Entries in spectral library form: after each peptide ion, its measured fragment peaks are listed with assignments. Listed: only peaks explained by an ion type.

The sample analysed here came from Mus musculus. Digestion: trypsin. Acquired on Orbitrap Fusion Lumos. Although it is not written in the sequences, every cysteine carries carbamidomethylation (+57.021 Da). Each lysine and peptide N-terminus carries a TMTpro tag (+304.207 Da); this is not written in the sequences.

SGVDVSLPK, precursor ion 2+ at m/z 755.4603
(272.124 : 5) "internal-GVD"
(305.214 : 22) "whole tag"
(392.249 : 24) "b1"
(449.267 : 13) "b2"
(451.320 : 20) "y1"
(520.342 : 12) "a3"
(548.337 : 14) "b3"
(548.372 : 100) "y2"
(663.363 : 75) "b4"
(734.435 : 4) "a5"
(748.487 : 7) "y4"
(762.431 : 16) "b5"
(821.465 : 6) "a6"
(831.452 : 18) "b6-H2O"
(847.559 : 6) "y5"
(849.463 : 35) "b6"
Conf.: 99%

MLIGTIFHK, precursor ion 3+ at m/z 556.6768
(110.071 : 30) "imm. H"
(120.081 : 31) "imm. F"
(257.140 : 6) "internal-FH-CO"
(285.135 : 9) "internal-FH"
(305.215 : 28) "whole tag"
(408.260 : 6) "a1"
(436.255 : 36) "b1"
(451.320 : 100) "y1"
(521.346 : 5) "a2"
(549.339 : 68) "b2"
(570.369 : 6) "y2-H2O"
(588.379 : 96) "y2"
(634.429 : 4) "a3"
(662.423 : 38) "b3"
(719.445 : 41) "b4"
(735.448 : 36) "y3"
(792.498 : 11) "a5"
(802.482 : 36) "b5-H2O"
(820.492 : 53) "b5"
(848.532 : 6) "y4"
(905.581 : 4) "a6"
(915.566 : 12) "b6-H2O"
(933.577 : 14) "b6"
(1006.600 : 10) "y6"
(1080.644 : 8) "b7"
(1119.684 : 4) "y7"
(1668.017 : 4) "precursor"
Conf.: 99%

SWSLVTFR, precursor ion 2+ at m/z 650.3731
(120.080 : 70) "imm. F"
(158.092 : 20) "y1-NH3"
(159.091 : 26) "imm. W"
(175.119 : 100) "y1"
(305.161 : 23) "y2-NH3"
(305.214 : 41) "whole tag"
(322.187 : 19) "y2"
(392.246 : 23) "b1"
(406.208 : 21) "y3-NH3"
(423.235 : 16) "y3"
(522.303 : 12) "y4"
(578.325 : 20) "b2"
(635.392 : 23) "y5"
(647.348 : 22) "b3-H2O"
(665.358 : 69) "b3"
(722.419 : 16) "y6"
(750.449 : 14) "a4"
(760.431 : 17) "b4-H2O"
(778.441 : 79) "b4"
(877.510 : 33) "b5"
(908.497 : 28) "y7"
(960.548 : 18) "b6-H2O"
(978.555 : 15) "b6"
Conf.: 99%

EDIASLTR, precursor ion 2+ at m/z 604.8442
(112.087 : 4) "imm. R-NH3"
(158.092 : 11) "y1-NH3"
(175.119 : 48) "y1"
(254.148 : 5) "internal-IAS-H2O"
(259.140 : 17) "y2-NH3"
(272.162 : 6) "internal-IAS"
(276.167 : 8) "y2"
(305.214 : 11) "whole tag"
(372.224 : 6) "y3-NH3"
(389.251 : 7) "y3"
(434.257 : 9) "b1"
(459.256 : 4) "y4-NH3"
(476.283 : 7) "y4"
(530.292 : 3) "y5-NH3"
(547.319 : 14) "y5"
(549.284 : 41) "b2"
(634.373 : 3) "a3"
(642.393 : 6) "y6-H2O"
(660.404 : 100) "y6"
(662.368 : 20) "b3"
(733.404 : 18) "b4"
(758.404 : 4) "y7-NH3"
(775.431 : 19) "y7"
(792.442 : 3) "a5"
(802.426 : 16) "b5-H2O"
(820.437 : 20) "b5"
(933.521 : 4) "b6"
Conf.: 99%